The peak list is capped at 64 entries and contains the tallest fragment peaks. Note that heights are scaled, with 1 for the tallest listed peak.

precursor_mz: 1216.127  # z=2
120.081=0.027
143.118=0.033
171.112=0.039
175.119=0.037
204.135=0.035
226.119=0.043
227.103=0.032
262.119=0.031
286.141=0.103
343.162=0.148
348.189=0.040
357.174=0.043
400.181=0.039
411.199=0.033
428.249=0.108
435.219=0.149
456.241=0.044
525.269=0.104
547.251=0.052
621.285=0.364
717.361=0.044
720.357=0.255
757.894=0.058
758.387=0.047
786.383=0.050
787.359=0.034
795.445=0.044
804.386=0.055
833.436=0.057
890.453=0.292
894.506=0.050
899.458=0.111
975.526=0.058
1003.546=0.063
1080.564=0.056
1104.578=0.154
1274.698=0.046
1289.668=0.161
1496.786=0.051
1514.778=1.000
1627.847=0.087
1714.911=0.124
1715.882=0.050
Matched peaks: F immonium at 120.081, a2 at 143.118, b2 at 171.112, y2 at 204.135, internal PQ at 226.119, internal NF at 262.119, b3 at 286.141, b4 at 343.162, y4 at 348.189, internal DGIN at 400.181, internal PQGQ at 411.199, a5 at 428.249, y5 at 435.219, b5 at 456.241, y7 at 621.285, b7 at 717.361, y8 at 720.357, y16++ at 757.894, b8-H2O at 786.383, b8-NH3 at 787.359, b8 at 804.386, y9 at 833.436, y10 at 890.453, b9-H2O at 899.458, y11 at 1003.546, y12 at 1104.578, y14 at 1289.668, y16-H2O at 1496.786, y16 at 1514.778, y17 at 1627.847, y18 at 1714.911
Suggested sequence: AVDGINFSLPQGQTLGIVGESGSGK (almost certain)
Theoretical neutral mass: 2430.2391 Da
Backbone bonds with an ion: 17 of 24
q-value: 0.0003
Residues the ladder does not order: A1-V2, N6-F7, P10-Q11, G12-Q13, G19-E20, G22-S23, G24-K25

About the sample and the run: Protease for the digest: trypsin. MS/MS on Q Exactive Plus, fragmentation by HCD.